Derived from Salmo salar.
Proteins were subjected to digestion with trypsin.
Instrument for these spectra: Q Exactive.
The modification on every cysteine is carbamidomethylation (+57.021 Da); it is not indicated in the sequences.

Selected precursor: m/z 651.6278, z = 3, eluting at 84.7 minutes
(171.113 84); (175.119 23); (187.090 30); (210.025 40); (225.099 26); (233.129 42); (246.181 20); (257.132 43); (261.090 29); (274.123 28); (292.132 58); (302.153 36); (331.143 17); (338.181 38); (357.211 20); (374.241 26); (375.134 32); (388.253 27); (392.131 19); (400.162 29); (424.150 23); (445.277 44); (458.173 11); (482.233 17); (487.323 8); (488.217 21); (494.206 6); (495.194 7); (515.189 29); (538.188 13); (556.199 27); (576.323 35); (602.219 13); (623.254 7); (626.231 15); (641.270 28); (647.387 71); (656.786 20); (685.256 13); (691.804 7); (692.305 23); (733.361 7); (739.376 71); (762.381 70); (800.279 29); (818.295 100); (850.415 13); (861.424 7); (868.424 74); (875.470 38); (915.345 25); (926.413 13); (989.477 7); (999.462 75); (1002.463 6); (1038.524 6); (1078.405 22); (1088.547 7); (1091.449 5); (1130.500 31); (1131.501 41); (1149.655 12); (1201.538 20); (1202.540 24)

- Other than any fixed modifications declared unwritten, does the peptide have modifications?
  No modifications to list.

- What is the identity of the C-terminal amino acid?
  K, lysine.

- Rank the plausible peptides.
  1. DFHDSTDPYIDCVLQK: very strong

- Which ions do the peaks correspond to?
  388.253	y3
487.323	y4
762.381	y6
875.470	y7
1038.524	y8
400.162	b3
515.189	b4
602.219	b5
818.295	b7
915.345	b8
458.173	b8++
1078.405	b9
685.256	b6-H2O
800.279	b7-H2O
375.134	int. DCV
488.217	int. IDCV

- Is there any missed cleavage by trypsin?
  Count: 0.